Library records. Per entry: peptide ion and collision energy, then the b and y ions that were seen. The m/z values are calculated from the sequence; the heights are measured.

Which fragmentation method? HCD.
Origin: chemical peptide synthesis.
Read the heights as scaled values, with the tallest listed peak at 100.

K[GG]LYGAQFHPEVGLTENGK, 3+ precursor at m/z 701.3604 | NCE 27
147.113(3%) <y1>;204.134(6%) <y2>;318.177(5%) <y3>;356.229(15%) <b2>;447.220(3%) <y4>;519.293(12%) <b3>
522.272(11%) <y10^2>;530.272(7%) <b8^2>;548.267(4%) <y5>;576.314(1%) <b4>;590.801(4%) <y11^2>;643.320(3%) <b10^2>
647.351(1%) <b5>;664.336(2%) <y12^2>;692.854(3%) <b11^2>;718.373(6%) <y7>;721.365(2%) <b12^2>;728.365(5%) <y13^2>
763.884(5%) <y14^2>;775.410(3%) <b6>;777.907(1%) <b13^2>;792.394(33%) <y15^2>;817.441(5%) <y8>;873.926(100%) <y16^2>
892.952(2%) <b15^2>;922.478(6%) <b7>;930.468(16%) <y17^2>;946.484(4%) <y9>;1043.537(33%) <y10>;1059.537(6%) <b8>
1180.596(4%) <y11>;1327.664(1%) <y12>

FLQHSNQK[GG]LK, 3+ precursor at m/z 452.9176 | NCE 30
147.113(75%) <y1>;260.197(41%) <y2>;261.160(31%) <b2>;364.180(5%) <b6^2>;484.767(100%) <y7^2>;502.335(39%) <y3>
526.277(11%) <b4>;548.797(33%) <y8^2>;605.339(91%) <y9^2>;630.393(20%) <y4>;744.436(28%) <y5>;831.468(77%) <y6>
855.411(8%) <b7>;968.527(33%) <y7>

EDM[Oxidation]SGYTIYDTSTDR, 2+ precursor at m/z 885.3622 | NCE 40
175.119(83%) <y1>;245.077(12%) <b2>;290.146(8%) <y2>;391.194(4%) <y3>;392.112(9%) <b3>;478.226(17%) <y4>
536.166(1%) <b5>;579.273(100%) <y5>;694.300(24%) <y6>;857.364(41%) <y7>;970.448(22%) <y8>;1071.495(31%) <y9>
1234.559(9%) <y10>;1291.580(9%) <y11>;1378.612(7%) <y12>

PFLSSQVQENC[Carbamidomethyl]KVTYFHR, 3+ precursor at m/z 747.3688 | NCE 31
175.119(84%) <y1>;245.128(100%) <b2>;312.178(14%) <y2>;459.246(21%) <y3>;622.310(15%) <y4>;723.357(73%) <y5>
741.351(57%) <y11^2>;790.886(24%) <y12^2>;822.426(55%) <y6>;898.431(32%) <y14^2>;941.947(67%) <y15^2>;998.489(88%) <y16^2>
1072.023(44%) <y17^2>;1110.551(18%) <y8>;1130.548(16%) <b10>;1224.594(28%) <y9>;1353.637(15%) <y10>;1481.695(15%) <y11>

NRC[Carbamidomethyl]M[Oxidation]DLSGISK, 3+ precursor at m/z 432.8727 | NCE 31
136.079(26%) <b2^2>;147.113(38%) <y1>;216.095(8%) <b3^2>;234.145(76%) <y2>;271.151(14%) <b2>;289.612(2%) <b4^2>
347.126(18%) <b5^2>;347.229(8%) <y3>;404.250(28%) <y4>;431.182(29%) <b3>;491.282(100%) <y5>;578.217(4%) <b4>
604.366(12%) <y6>;693.244(60%) <b5>;719.393(8%) <y7>

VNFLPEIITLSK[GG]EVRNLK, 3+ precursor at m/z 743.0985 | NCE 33
147.113(3%) <y1>;214.119(40%) <b2>;361.187(27%) <b3>;374.240(3%) <y3>;474.271(3%) <b4>;530.341(4%) <y4>
629.409(2%) <y5>;707.922(5%) <y11^2>;758.452(3%) <y6>;764.464(7%) <y12^2>;828.986(4%) <y13^2>;877.512(100%) <y14^2>
934.054(13%) <y15^2>;1000.590(4%) <y7>;1007.588(18%) <y16^2>;1064.610(4%) <y17^2>;1087.622(11%) <y8>;1200.706(5%) <y9>
1301.754(9%) <y10>;1414.838(5%) <y11>

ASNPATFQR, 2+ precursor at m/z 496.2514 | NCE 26
159.076(6%) <b2>;175.119(3%) <y1>;273.119(8%) <b3>;303.178(4%) <y2>;360.195(54%) <y6^2>;370.172(6%) <b4>
417.217(26%) <y7^2>;441.209(1%) <b5>;450.246(9%) <y3>;460.733(1%) <y8^2>;551.294(19%) <y4>;622.331(14%) <y5>
719.383(100%) <y6>;833.426(9%) <y7>

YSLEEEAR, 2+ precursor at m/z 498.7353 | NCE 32
175.119(22%) <y1>;246.156(26%) <y2>;251.103(36%) <b2>;373.688(5%) <y6^2>;375.199(17%) <y3>;417.204(1%) <y7^2>
493.229(2%) <b4>;504.241(51%) <y4>;633.284(85%) <y5>;746.368(99%) <y6>;833.400(100%) <y7>

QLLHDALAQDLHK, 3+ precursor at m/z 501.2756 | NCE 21
147.113(11%) <y1>;242.150(22%) <b2>;339.682(22%) <b6^2>;356.193(22%) <y6^2>;396.224(11%) <b7^2>;492.293(11%) <b4>
505.767(11%) <y9^2>;512.283(22%) <y4>;574.296(33%) <y10^2>;630.838(100%) <y11^2>;640.341(44%) <y5>;678.357(22%) <b6>
687.380(22%) <y12^2>;711.378(67%) <y6>;791.441(11%) <b7>;824.462(11%) <y7>

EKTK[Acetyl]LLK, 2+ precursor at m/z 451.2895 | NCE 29
147.113(73%) <y1>;258.145(8%) <b2>;260.197(32%) <y2>;359.193(3%) <b3>;373.281(27%) <y3>;386.768(23%) <y6^2>
529.298(4%) <b4>;543.386(24%) <y4>;642.382(8%) <b5>;644.434(100%) <y5>;755.466(7%) <b6>;772.529(3%) <y6>

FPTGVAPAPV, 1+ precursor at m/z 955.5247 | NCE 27
215.139(38%) <y2>;245.128(2%) <b2>;286.176(4%) <y3>;346.176(2%) <b3>;383.229(39%) <y4>;403.198(3%) <b4>
454.266(32%) <y5>;502.266(20%) <b5>;573.303(100%) <b6>;610.356(2%) <y7>;670.356(8%) <b7>;711.404(4%) <y8>
741.393(74%) <b8>;808.456(5%) <y9>;838.446(2%) <b9>

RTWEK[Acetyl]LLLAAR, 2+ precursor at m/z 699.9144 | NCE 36
175.119(100%) <y1>;246.156(9%) <y2>;258.156(2%) <b2>;317.193(9%) <y3>;372.195(22%) <b5^2>;428.737(18%) <b6^2>
430.277(10%) <y4>;485.279(8%) <b7^2>;543.361(15%) <y5>;573.278(25%) <b4>;577.340(3%) <b9^2>;656.445(14%) <y6>
743.383(29%) <b5>;826.551(42%) <y7>;856.468(49%) <b6>;955.594(25%) <y8>;969.552(52%) <b7>;1082.636(27%) <b8>
1141.673(34%) <y9>;1153.673(27%) <b9>;1224.710(31%) <b10>;1242.720(54%) <y10>

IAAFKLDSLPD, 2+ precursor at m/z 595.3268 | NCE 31
185.128(9%) <b2>;231.098(100%) <y2>;256.166(4%) <b3>;344.182(1%) <y3>;403.234(2%) <b4>;531.329(3%) <b5>
644.413(2%) <b6>;759.440(3%) <b7>;787.420(1%) <y7>;846.472(7%) <b8>;934.488(1%) <y8>;959.556(13%) <b9>
1005.525(4%) <y9>;1076.562(2%) <y10>

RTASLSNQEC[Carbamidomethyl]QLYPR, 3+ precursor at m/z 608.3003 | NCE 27
175.119(9%) <y1>;258.156(1%) <b2>;265.158(1%) <b5^2>;272.172(100%) <y2>;308.674(4%) <b6^2>;329.193(5%) <b3>
338.692(2%) <y5^2>;365.696(9%) <b7^2>;416.225(15%) <b4>;418.708(14%) <y6^2>;429.725(20%) <b8^2>;435.235(72%) <y3>
483.229(1%) <y7^2>;494.246(20%) <b9^2>;529.309(44%) <b5>;547.258(3%) <y8^2>;548.319(32%) <y4>;574.262(8%) <b10^2>
604.280(2%) <y9^2>;616.341(31%) <b6>;638.291(13%) <b11^2>;676.378(29%) <y5>;694.833(20%) <b12^2>;730.384(26%) <b7>
776.365(2%) <b13^2>;836.408(61%) <y6>;858.443(18%) <b8>;965.451(32%) <y7>;987.485(18%) <b9>;1093.510(6%) <y8>
1147.516(4%) <b10>;1207.552(1%) <y9>;1275.575(5%) <b11>;1388.659(2%) <b12>